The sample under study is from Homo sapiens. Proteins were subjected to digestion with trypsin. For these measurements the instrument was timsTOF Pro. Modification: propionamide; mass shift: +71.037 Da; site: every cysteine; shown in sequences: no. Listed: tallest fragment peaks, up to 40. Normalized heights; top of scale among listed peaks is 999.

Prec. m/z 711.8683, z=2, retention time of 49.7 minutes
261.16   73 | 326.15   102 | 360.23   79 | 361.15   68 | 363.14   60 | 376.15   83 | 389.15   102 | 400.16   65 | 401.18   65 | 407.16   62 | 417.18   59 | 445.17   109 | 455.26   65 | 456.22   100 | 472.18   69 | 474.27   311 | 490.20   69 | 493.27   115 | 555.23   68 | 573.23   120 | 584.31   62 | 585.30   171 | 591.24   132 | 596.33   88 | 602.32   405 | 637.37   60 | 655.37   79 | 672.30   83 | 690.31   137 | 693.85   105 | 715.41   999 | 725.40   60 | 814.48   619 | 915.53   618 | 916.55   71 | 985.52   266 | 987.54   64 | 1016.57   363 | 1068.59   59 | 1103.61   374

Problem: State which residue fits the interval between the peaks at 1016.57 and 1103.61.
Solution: The gap comes to 87.04. The residue that fits is serine (S), residue mass 87.03.

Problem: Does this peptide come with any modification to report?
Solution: No, none to report.

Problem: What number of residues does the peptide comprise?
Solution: Residues: 13.

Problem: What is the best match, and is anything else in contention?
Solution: GDFSTTVIQNVNK
How sure: very strong, 99%

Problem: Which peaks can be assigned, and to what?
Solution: [(715.41, "y(6)"), (814.48, "y(7)"), (915.53, "y(8)"), (602.32, "y(5)"), (1103.61, "y(10)"), (1016.57, "y(9)"), (474.27, "y(4)"), (585.30, "y(5)-NH3"), (690.31, "b(7)-H2O"), (591.24, "b(6)-H2O"), (389.15, "b(4)-H2O"), (456.22, "internal QNVN"), (360.23, "y(3)"), (261.16, "y(2)"), (490.20, "b(5)-H2O"), (455.26, "internal VIQN"), (407.16, "b(4)")]

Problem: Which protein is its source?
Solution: V-type proton ATPase subunit D (ATP6V1D, Q9Y5K8), residues 77 to 89.